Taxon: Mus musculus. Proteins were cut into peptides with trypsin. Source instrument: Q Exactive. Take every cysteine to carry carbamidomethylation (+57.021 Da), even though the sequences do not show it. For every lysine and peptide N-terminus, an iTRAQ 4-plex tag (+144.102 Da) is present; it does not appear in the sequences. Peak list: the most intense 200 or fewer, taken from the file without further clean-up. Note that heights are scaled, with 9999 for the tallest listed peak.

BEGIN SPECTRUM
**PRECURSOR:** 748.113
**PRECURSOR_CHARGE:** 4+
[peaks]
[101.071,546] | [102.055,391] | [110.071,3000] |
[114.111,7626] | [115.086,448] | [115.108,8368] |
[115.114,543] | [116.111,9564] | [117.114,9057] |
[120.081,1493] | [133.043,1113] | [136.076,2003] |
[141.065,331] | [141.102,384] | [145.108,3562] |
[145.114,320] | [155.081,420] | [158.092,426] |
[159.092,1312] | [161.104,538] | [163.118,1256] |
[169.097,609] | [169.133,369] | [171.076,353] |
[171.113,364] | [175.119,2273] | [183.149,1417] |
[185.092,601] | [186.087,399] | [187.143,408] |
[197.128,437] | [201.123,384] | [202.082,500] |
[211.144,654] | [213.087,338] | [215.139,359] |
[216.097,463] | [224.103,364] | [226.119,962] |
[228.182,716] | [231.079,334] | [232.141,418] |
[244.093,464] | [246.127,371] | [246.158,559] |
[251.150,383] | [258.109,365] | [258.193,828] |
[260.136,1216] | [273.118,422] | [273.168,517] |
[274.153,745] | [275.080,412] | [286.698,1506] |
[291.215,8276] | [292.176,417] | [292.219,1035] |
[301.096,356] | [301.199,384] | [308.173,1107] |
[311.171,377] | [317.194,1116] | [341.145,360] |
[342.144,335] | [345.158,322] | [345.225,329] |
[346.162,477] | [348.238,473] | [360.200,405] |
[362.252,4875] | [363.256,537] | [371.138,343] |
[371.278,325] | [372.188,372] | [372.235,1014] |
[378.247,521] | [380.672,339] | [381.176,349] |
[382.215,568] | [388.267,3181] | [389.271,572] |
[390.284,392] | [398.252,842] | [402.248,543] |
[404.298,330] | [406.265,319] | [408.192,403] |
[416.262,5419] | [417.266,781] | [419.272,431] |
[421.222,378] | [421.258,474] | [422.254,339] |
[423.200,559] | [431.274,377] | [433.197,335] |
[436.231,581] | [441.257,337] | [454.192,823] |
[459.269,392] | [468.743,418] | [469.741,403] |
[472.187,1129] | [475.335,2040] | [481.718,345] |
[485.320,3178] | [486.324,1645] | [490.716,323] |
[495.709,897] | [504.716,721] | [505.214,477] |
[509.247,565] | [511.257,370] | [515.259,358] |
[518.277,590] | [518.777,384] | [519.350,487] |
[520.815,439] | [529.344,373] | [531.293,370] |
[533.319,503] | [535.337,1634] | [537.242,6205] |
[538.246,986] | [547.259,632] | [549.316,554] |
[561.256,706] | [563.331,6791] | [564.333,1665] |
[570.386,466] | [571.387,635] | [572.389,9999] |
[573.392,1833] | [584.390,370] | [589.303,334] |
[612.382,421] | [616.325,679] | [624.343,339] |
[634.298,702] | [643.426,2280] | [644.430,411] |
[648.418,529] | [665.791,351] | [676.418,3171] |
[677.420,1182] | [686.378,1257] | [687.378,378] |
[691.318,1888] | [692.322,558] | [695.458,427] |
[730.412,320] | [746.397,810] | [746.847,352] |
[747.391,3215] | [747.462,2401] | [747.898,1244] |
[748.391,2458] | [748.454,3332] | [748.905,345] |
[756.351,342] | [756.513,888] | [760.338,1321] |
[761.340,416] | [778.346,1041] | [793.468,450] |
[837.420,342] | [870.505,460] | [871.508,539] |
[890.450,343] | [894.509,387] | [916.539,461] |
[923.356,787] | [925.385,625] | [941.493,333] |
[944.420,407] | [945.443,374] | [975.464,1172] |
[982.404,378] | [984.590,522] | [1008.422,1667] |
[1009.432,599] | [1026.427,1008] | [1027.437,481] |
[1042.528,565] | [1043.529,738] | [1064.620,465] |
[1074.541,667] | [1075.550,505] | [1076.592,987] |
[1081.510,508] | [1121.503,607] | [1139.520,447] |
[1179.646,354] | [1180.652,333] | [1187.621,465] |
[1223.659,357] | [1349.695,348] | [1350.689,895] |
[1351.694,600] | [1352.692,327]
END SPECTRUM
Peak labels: 291.215 y1, 362.252 y2, 475.335 y3, 572.389 y4, 286.698 y4++, 643.426 y5, 756.513 y6, 916.539 y7, 260.136 b1, 423.200 b2, 537.242 b3, 634.298 b4, 691.318 b5, 778.346 b6, 925.385 b7, 1026.427 b8, 1139.520 b9, 345.225 y2-NH3, 760.338 b6-H2O, 1008.422 b8-H2O, 1121.503 b9-H2O, 232.141 a1, 509.247 a3, 273.118 internal-SNA, 345.158 internal-CLA, 372.188 internal-VSNA, 133.043 imm C(cam), 136.076 imm Y, 145.108 whole tag, 114.111 reporter, 115.108 reporter, 115.114 reporter, 116.111 reporter, 117.114 reporter, 292.219 y1 iso1, 363.256 y2 iso1, 538.246 b3 iso1, 573.392 y4 iso1, 644.430 y5 iso1, 692.322 b5 iso1, 761.340 b6-H2O iso1, 1009.432 b8-H2O iso1, 1027.437 b8 iso1
Rank 1: DYNPGSM[+15.9949]TIVSNASCTTNCLAPLAK, 0.99
Calculated monoisotopic mass: 2988.4235 Da
Matched intensity: 45%
Cleavages seen: 16 of 24
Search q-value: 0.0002
Neutral mass: 2988.423 Da
Order taken from the database: V10-N18